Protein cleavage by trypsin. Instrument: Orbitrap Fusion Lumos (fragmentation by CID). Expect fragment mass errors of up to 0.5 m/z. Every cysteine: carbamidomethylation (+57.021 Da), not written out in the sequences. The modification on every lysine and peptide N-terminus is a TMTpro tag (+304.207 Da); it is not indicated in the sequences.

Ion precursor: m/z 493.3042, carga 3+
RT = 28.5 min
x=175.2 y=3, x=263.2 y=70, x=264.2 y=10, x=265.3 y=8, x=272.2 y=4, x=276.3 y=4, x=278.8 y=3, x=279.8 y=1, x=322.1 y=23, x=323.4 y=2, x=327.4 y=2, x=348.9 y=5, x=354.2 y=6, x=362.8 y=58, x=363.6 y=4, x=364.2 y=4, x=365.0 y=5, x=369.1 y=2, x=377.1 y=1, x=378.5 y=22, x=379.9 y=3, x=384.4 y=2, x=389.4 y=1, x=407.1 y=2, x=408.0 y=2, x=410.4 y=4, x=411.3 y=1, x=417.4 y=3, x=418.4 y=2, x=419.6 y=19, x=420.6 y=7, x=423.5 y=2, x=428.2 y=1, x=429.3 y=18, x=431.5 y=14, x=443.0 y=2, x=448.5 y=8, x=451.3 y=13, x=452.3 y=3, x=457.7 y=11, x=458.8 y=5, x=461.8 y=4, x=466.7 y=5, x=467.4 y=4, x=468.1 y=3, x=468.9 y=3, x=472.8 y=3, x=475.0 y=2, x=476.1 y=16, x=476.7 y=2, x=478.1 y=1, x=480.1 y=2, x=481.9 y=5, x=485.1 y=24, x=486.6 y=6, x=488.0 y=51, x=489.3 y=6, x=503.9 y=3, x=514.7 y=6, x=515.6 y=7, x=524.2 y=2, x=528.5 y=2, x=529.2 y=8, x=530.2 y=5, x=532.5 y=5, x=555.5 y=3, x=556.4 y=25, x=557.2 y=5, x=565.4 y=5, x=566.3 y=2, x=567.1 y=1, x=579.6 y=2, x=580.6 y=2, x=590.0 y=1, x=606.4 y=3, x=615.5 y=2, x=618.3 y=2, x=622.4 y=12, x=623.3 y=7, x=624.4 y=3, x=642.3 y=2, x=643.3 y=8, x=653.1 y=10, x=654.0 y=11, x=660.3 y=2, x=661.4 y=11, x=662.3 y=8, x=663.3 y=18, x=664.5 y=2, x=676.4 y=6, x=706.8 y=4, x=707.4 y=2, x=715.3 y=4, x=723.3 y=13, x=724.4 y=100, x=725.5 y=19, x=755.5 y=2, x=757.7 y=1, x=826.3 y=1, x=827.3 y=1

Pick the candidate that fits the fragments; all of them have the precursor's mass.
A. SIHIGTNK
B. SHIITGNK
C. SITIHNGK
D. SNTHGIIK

Candidate B, SHIITGNK. Compare the matched b and y ions: 11 for A, 14 for B, 5 for C and 4 for D.

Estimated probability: 90%
Peaks accounted for:
451.3 → y1
565.4 → y2
622.4 → y3
723.3 → y4
529.2 → b2
322.1 → b3(2+)
378.5 → b4(2+)
457.7 → b6(2+)
419.6 → b5-H2O(2+)
364.2 → a1
452.3 → y1 isotope
566.3 → y2 isotope